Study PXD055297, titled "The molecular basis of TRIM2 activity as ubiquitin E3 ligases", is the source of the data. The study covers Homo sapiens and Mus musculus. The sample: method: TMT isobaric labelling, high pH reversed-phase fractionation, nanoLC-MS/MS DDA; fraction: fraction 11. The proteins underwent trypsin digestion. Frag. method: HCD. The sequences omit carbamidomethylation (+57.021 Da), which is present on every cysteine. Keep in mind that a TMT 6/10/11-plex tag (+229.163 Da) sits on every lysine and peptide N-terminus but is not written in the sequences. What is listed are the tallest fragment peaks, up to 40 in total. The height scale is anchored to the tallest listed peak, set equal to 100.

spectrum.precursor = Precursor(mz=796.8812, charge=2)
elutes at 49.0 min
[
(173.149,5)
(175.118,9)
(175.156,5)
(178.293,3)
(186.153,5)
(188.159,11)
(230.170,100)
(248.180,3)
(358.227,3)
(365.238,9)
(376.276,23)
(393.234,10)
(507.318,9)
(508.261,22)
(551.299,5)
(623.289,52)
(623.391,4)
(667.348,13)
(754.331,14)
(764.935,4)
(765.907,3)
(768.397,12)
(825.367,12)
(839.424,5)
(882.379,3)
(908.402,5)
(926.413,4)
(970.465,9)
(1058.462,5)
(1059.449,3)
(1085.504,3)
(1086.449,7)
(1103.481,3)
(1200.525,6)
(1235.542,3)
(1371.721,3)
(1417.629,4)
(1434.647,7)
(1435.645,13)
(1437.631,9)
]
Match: YDDMATCMK [very high]
Precursor mass error: +1.8 ppm
Explained intensity: 74%
Cleavages seen: 8 of 8
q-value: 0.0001
Observed mass: 1591.748 Da
Order not fixed by the main ion series: none
Peaks accounted for:
230.17 → tag ion
623.29 → b3
376.28 → y1
508.26 → b2
754.33 → b4
667.35 → y3
825.37 → b5
768.40 → y4
393.23 → b1
970.47 → y6
507.32 → y2
365.24 → a1
1086.45 → b7
1200.53 → y8
839.42 → y5
908.40 → b6-H2O
926.41 → b6
1085.50 → y7